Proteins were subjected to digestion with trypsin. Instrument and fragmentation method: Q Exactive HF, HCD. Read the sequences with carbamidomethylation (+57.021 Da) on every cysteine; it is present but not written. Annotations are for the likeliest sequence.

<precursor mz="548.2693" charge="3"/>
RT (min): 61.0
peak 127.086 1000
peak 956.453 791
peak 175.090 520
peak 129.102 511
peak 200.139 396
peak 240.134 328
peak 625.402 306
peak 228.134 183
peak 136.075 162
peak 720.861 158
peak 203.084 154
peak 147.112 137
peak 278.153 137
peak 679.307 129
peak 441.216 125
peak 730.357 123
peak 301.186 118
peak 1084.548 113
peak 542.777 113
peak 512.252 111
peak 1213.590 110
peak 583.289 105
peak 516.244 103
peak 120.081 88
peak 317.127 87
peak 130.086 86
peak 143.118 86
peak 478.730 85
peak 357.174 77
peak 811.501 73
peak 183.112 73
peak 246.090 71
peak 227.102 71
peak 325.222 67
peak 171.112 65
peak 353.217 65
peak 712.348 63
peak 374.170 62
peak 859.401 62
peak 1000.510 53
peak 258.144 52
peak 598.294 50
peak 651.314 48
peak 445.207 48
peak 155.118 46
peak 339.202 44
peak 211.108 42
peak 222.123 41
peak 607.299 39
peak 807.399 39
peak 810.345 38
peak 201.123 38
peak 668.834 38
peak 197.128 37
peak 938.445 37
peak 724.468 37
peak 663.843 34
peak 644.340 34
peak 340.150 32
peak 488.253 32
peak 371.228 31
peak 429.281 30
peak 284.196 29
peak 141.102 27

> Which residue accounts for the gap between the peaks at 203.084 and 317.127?
For a gap of 114.043, the match is asparagine (N), with residue mass 114.043.

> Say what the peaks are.
y1 +K = 147.112, y2 +M = 278.153, y3 +Y = 441.216, y4 +A = 512.252, y5 +A = 583.289, y6 +F = 730.357, y7 +E = 859.401, y8 +P = 956.453, y8 2+ = 478.730, y9 +K = 1084.548, y9 2+ = 542.777, y10 +E = 1213.590, y10 2+ = 607.299, y11 2+ +I = 663.843, y12 2+ +N = 720.861, b2 +AM = 203.084, b3 +N = 317.127, y1-H2O = 129.102, y1-NH3 = 130.086, y8-H2O = 938.445, y10-H2O 2+ = 598.294, y12-NH3 2+ = 712.348, a2 = 175.090, int. NI-CO = 200.139, int. PE = 227.102, int. NI = 228.134, int. EK-H2O = 240.134, int. MN = 246.090, int. EK = 258.144, int. IEK-H2O = 353.217, int. NIE = 357.174, int. IEK = 371.228, int. PEF = 374.170, int. PEFA = 445.207, int. PEFAA = 516.244, int. PEFAAY = 679.307, immonium F = 120.081, immonium Y = 136.075

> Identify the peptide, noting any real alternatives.
AMNIEKPEFAAYMK
Posterior probability: 0.99
Could also be: none in contention

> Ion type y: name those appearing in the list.
y1, y2, y3, y4, y5, y6, y7, y8, y9, y10, y11 and y12.

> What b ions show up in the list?
b2 and b3.

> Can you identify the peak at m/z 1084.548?
The peak at m/z 1084.548 is y9: the last 9 residues (KPEFAAYMK), charge 1+.

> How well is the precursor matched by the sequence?
Expected m/z 548.2704; deviation -2.1 ppm.